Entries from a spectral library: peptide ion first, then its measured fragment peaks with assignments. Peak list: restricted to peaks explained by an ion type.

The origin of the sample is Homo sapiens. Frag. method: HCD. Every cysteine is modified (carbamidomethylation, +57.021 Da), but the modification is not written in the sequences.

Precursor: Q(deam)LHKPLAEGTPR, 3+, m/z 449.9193
- 110.072: 8 = imm. H
- 159.077: 1 = internal GT
- 173.093: 1 = internal AE-CO
- 175.120: 3 = y1
- 201.088: 2 = internal AE
- 215.140: 15 = a2
- 225.123: 2 = b2-H2O
- 243.134: 1 = b2
- 251.150: 2 = internal LH
- 266.161: 6 = internal HK
- 272.172: 5 = y2
- 314.172: 13 = internal LAE
- 350.712: 6 = b6-H2O++
- 362.183: 3 = b3-H2O
- 369.210: 16 = y10+++
- 380.191: 2 = b3
- 386.227: 2 = b7-H2O++
- 395.235: 2 = b7++
- 406.907: 2 = y11+++
- 412.229: 2 = y4-H2O
- 430.242: 20 = y4
- 443.915: 100 = prec-H2O+++
- 484.782: 8 = y9++
- 553.310: 16 = y10++
- 559.284: 18 = y5
- 630.315: 11 = y6
- 840.464: 10 = y8
Reliability: confident, 99%

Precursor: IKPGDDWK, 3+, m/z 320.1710
- 127.087: 2 = internal PG-CO
- 129.102: 100 = y1-H2O
- 130.086: 17 = y1-NH3
- 147.113: 21 = y1
- 155.082: 5 = internal PG
- 159.092: 29 = imm. W
- 225.160: 2 = b2-NH3
- 226.155: 2 = internal KP
- 270.109: 25 = internal PGD
- 288.082: 2 = internal GDD
- 315.182: 3 = y2-H2O
- 316.165: 17 = y2-NH3
- 333.192: 91 = y2
- 359.164: 20 = y6++
- 385.136: 72 = internal PGDD
- 398.205: 9 = internal KPGD
- 414.206: 5 = y7-H2O++
- 414.698: 14 = y7-NH3++
- 423.211: 43 = y7++
- 448.219: 10 = y3
- 474.161: 2 = internal GDDW
- 563.246: 5 = y4
- 571.218: 11 = internal PGDDW
- 620.269: 27 = y5
- 699.311: 16 = y6-H2O
- 717.321: 85 = y6
Reliability: confident, 99%

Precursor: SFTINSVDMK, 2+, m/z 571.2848
- 120.082: 44 = imm. F
- 129.104: 17 = y1-H2O
- 130.088: 10 = y1-NH3
- 147.114: 16 = y1
- 207.115: 100 = a2
- 235.109: 23 = b2
- 278.156: 22 = y2
- 318.146: 14 = b3-H2O
- 336.159: 14 = b3
- 393.182: 13 = y3
- 416.181: 9 = internal NSVD
- 492.255: 3 = y4
- 562.284: 9 = prec-H2O++
- 579.287: 15 = y5
- 676.312: 7 = y6-NH3
- 693.328: 57 = y6
- 806.412: 29 = y7
- 907.464: 60 = y8
Reliability: confident, 99%